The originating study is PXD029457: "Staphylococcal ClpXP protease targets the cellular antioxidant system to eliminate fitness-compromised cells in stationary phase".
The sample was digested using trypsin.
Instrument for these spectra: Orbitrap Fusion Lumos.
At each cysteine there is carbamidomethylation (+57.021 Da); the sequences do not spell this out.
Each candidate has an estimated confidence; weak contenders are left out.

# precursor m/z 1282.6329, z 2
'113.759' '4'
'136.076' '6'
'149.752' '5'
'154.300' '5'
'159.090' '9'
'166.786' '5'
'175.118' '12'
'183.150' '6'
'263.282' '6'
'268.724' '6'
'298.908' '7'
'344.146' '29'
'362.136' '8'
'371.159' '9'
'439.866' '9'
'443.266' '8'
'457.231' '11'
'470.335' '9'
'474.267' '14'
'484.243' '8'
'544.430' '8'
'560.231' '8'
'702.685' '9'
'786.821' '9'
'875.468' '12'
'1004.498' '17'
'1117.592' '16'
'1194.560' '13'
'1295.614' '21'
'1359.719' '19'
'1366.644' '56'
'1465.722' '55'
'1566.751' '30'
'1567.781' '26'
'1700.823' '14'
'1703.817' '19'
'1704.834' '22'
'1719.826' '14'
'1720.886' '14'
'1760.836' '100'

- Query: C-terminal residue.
  R, arginine.

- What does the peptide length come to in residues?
  23 amino acid residues.

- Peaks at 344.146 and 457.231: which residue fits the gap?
  The distance between the peaks is 113.085, which fits the residue mass of leucine or isoleucine (L/I), 113.084.

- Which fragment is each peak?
  y1 +R = 175.12, y4 +AVE = 474.27, y10 = 1194.56, y11 +T = 1295.61, y12 +A = 1366.64, y13 +V = 1465.72, y14 +T = 1566.75, y15 +H = 1703.82, y16 +G = 1760.84, b3 +DDI = 344.15, b4 +I = 457.23, Y immonium = 136.08, y15 M+1 = 1704.83

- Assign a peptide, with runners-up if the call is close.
  1) DDIIFSIGHTVATYEEAVEAVER: 0.99

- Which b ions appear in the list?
  b3 and b4.